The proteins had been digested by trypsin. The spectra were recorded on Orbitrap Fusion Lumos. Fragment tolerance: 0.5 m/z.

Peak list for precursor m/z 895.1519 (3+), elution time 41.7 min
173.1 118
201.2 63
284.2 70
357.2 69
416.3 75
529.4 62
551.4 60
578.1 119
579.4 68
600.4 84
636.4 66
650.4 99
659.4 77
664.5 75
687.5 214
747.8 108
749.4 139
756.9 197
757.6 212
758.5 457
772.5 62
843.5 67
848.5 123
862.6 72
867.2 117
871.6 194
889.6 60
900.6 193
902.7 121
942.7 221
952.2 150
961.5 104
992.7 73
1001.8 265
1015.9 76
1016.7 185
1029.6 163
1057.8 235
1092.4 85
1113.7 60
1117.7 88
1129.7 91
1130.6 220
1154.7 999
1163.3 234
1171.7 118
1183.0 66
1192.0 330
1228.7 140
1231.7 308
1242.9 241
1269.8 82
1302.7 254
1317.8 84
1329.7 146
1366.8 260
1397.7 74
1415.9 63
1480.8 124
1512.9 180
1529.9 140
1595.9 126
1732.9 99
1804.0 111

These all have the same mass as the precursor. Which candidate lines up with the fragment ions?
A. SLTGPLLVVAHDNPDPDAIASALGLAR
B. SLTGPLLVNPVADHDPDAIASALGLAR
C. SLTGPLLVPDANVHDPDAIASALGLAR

A

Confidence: near certain
Identified fragments: 173.1 (a2); 201.2 (b2); 284.2 (b3-H2O); 416.3 (y4); 529.4 (y5); 551.4 (b6-H2O); 578.1 (y12^2+); 600.4 (y6); 650.4 (b13-H2O^2+); 659.4 (b13^2+); 664.5 (b7-H2O); 687.5 (y7); 758.5 (y8); 867.2 (y17^2+); 871.6 (y9); 902.7 (y18^2+); 942.7 (y10); 952.2 (y19^2+); 992.7 (y20-H2O^2+); 1001.8 (y20^2+); 1057.8 (y11 or y21^2+); 1154.7 (y12); 1163.3 (y23^2+ or b24^2+); 1192.0 (y24^2+); 1269.8 (y13); 1317.8 (b13); 1366.8 (y14); 1480.8 (y15); 1512.9 (b15-NH3); 1529.9 (b15); 1595.9 (y16); 1732.9 (y17); 1804.0 (y18)